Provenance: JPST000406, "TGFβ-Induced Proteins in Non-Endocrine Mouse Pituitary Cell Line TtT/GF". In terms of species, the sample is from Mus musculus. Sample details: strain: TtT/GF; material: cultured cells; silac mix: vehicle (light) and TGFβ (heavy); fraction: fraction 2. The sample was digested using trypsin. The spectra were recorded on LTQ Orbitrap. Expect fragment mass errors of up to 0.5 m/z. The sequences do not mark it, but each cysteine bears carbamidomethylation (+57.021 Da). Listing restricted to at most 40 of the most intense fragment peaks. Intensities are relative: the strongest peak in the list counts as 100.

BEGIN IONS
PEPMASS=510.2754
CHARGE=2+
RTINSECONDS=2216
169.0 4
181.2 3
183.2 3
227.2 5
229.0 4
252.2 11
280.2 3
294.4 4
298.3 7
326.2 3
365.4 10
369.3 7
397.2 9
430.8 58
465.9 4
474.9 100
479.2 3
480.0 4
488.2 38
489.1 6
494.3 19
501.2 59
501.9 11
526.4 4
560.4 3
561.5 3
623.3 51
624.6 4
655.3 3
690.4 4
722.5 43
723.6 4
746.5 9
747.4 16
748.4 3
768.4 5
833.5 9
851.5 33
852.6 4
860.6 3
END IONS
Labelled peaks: 474.9 -> y8++ | 501.2 -> p-H2O++ | 623.3 -> y5 | 722.5 -> y6 | 851.5 -> y7 | 494.3 -> y4 | 252.2 -> y2 | 365.4 -> y3 | 833.5 -> y7-H2O | 397.2 -> b4 | 298.3 -> b3 | 369.3 -> a4 | 768.4 -> b7 | 852.6 -> y7 M+1 | 723.6 -> y6 M+1 | 526.4 -> b5 | 169.0 -> b2 | 280.2 -> b3-H2O | 181.2 -> y1 | 655.3 -> b6
Rank 1: APEVEELAR(+6)
Confidence: 0.99
Precursor error: -2.7 ppm
Share of listed intensity explained: 68%
Bonds covered: 8 of 8
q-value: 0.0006
Protein: Nestin (Nes, Q6P5H2)
Residues: 173-181
Observed mass: 1018.536 Da